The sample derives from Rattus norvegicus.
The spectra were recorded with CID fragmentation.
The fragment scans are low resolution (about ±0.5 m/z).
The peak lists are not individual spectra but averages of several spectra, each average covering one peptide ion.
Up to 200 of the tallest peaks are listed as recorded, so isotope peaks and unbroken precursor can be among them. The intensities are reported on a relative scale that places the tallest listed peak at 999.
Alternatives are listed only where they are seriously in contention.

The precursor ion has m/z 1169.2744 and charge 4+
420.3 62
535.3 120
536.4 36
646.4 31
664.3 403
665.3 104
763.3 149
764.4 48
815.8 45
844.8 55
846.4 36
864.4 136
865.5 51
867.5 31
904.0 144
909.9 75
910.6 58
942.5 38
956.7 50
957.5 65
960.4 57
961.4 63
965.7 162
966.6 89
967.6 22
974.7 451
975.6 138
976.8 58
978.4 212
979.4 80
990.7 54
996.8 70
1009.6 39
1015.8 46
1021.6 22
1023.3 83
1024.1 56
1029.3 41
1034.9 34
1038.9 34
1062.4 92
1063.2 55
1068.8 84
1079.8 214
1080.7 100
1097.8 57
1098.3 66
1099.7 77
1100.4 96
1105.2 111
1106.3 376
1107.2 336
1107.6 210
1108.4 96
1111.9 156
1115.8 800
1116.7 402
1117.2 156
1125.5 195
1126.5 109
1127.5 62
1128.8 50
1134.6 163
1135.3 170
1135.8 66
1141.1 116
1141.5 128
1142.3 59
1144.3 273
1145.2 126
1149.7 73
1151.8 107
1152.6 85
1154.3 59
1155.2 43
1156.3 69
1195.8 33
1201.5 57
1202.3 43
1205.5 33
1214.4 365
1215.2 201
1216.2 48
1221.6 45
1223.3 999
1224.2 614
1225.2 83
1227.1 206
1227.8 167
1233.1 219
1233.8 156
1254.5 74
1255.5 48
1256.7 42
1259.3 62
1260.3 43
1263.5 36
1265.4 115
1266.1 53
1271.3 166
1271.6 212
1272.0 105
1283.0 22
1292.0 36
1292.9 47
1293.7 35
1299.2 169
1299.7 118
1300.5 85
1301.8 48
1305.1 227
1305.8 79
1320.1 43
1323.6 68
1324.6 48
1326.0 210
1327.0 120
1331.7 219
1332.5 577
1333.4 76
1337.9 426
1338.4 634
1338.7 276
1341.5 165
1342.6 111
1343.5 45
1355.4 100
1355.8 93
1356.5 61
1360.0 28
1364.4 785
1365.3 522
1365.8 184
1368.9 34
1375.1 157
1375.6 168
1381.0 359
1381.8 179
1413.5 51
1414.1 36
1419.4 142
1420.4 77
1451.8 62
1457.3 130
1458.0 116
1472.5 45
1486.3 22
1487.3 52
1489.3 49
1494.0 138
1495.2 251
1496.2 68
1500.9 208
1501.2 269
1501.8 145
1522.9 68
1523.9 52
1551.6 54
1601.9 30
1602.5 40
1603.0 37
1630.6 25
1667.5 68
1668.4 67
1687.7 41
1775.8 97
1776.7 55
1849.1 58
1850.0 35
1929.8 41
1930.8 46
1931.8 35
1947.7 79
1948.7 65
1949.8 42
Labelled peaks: 420.3 -> y3 +NMR | 535.3 -> y4 +D | 664.3 -> y5 +E | 763.3 -> y6 +V | 864.4 -> y7 +T | 978.4 -> y8 +N | 1125.5 -> y9 +F | 1254.5 -> y10 +E | 1341.5 -> y11 +S | 1472.5 -> y12 +M | 1630.6 -> y14 +GT | 1687.7 -> y15 +G | 974.7 -> y17++ +PY | 1115.8 -> y20++ +PGQ | 1023.3 -> b17++ | 1079.8 -> b18++ +I | 1144.3 -> b19++ +E | 1223.3 -> b21++ +GT | 1271.6 -> b22++ +P | 1364.4 -> b24++ +GQ | 1522.9 -> b27++ +PYG | 1601.9 -> b29++ +GT | 1141.1 -> b31+++ +MS | 1233.1 -> b33+++ +EF | 1337.9 -> b36+++ +NTV | 1457.3 -> b39+++ +EDN | 1500.9 -> b40+++ +M | 846.4 -> y7-H2O | 960.4 -> y8-H2O | 1323.6 -> y11-H2O | 1929.8 -> y17-H2O | 1381.0 -> y25++ or b37+++ | 536.4 -> y4 isotope | 665.3 -> y5 isotope | 764.4 -> y6 isotope | 865.5 -> y7 isotope | 979.4 -> y8 isotope | 1126.5 -> y9 isotope | 1255.5 -> y10 isotope | 1342.6 -> y11 isotope
Call: TNPNHPTLWRPEYGSYMIEGTPGQPYGGTMSEFNTVEDNMR
Reliability: 0.99
Molecular formula: C203H297N55O67S3
Monoisotopic mass: 4673.0686 Da
Intensity explained: 34%
Cleavages seen: 20 of 40
Order taken from the database: T1-M17, G20-T21, G23-Q24, P25-Y26, G28-T29